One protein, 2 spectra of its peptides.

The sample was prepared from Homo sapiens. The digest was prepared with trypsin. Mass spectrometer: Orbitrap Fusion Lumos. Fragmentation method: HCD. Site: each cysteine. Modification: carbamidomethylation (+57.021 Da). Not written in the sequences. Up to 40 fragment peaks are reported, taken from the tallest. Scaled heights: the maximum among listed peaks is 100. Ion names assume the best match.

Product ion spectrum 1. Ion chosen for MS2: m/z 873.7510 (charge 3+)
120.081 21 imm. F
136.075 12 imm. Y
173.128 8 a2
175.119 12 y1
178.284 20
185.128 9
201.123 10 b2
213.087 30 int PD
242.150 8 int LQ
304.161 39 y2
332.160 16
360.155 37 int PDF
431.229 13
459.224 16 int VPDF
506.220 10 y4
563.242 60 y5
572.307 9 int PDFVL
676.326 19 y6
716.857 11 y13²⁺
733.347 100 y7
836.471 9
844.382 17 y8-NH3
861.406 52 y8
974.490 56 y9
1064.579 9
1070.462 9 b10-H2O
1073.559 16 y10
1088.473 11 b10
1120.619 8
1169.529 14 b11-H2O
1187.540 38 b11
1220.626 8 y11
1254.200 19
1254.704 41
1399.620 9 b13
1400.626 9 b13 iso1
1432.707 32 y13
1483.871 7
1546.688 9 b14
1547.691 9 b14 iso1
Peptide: SLLGGYCSSYVPDFVLQGIGSDER [almost certain, 99%]

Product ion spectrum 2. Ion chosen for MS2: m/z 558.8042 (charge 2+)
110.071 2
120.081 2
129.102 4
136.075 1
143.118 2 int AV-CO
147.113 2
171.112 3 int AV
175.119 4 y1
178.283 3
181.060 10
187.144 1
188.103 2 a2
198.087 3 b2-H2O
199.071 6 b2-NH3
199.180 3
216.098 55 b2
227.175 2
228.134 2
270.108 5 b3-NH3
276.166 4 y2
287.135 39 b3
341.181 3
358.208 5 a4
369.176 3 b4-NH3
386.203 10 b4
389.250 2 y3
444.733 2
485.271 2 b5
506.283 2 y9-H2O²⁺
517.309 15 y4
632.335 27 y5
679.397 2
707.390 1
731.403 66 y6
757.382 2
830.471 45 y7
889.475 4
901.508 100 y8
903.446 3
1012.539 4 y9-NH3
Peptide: SQAVVDQITR [almost certain, 99%]

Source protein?
Folliculin-interacting protein 1 (FNIP1, Q8TF40).

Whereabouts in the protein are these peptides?
SQAVVDQITR (769-778), SLLGGYCSSYVPDFVLQGIGSDER (999-1022).

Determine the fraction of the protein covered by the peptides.
covered=34; length=1166 residues; coverage=3%